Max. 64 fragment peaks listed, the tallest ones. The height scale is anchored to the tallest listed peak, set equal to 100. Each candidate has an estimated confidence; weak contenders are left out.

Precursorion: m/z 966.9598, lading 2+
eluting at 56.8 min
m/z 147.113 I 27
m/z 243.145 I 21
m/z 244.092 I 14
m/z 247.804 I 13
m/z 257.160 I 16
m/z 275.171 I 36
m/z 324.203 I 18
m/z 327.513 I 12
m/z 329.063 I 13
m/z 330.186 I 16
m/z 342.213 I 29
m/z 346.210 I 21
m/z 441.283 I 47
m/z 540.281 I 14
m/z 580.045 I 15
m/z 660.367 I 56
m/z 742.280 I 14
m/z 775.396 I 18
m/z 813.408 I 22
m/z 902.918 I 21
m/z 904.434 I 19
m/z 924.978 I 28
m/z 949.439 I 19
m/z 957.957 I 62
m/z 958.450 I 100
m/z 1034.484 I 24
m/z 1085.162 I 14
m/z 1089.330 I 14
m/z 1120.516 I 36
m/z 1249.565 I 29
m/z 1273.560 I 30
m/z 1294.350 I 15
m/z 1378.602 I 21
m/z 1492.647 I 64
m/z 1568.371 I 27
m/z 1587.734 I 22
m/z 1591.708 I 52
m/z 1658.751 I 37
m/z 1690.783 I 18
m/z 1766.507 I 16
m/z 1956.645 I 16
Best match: KNVVNEESEEDGGSLAQK (prob. 99%)
PTMs: none
Elemental formula: C78H129N23O34
Monoisotopic mass: 1931.9072 Da
Backbone bonds with an ion: 13 of 17
Protein: Kinesin heavy chain (Khc, P17210)
Position in protein: 834-851
Protein's organism: Drosophila melanogaster
Precursor neutral mass: 1931.905 Da
Explained peaks:
147.11: y(1)
243.15: b(2)
244.09: NE internal
257.16: y(2)-H2O
275.17: y(2)
324.20: b(3)-H2O
342.21: b(3)
346.21: y(3)
441.28: b(4)
660.37: y(7)
775.40: y(8)
813.41: b(7)
902.92: y(17)++
904.43: y(9)
957.96: precursor-H2O++
958.45: precursor-NH3++
1120.52: y(11)
1249.57: y(12)
1273.56: b(11)
1378.60: y(13)
1492.65: y(14)
1587.73: b(15)
1591.71: y(15)
1658.75: b(16)
1690.78: y(16)

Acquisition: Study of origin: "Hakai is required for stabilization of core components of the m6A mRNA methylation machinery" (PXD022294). The material is from Drosophila melanogaster. Sample conditions: strain: S2R+; material: cells; genotype: control knockdown (lacZ dsRNA). Digestion protease: trypsin. Note that the data were acquired on Q Exactive Plus with HCD fragmentation.